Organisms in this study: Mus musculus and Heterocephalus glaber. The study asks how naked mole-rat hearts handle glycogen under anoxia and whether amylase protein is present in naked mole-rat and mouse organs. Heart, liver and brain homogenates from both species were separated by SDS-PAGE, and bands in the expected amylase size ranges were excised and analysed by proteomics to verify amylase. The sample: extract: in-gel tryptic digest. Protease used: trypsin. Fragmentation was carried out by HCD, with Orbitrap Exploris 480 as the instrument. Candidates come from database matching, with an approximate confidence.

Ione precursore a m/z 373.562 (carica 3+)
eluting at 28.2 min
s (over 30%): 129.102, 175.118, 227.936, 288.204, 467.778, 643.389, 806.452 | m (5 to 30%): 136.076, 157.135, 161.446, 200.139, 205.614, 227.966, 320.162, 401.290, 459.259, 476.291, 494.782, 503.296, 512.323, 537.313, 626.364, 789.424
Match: LAKYNQILR (prob. 99%)
Modified residues: none; Calculated monoisotopic mass: 1117.6608 Da; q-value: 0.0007; Precursor neutral mass: 1117.664 Da
Peak labels: 175.12 y1, 288.20 y2, 401.29 y3, 643.39 y5, 806.45 y6, 467.78 y7²⁺, 503.30 y8²⁺, 476.29 b4, 512.32 y4-NH3, 626.36 y5-NH3, 789.42 y6-NH3, 494.78 y8-NH3²⁺, 459.26 b4-NH3, 157.14 a2, 200.14 int(AK), 136.08 immonium Y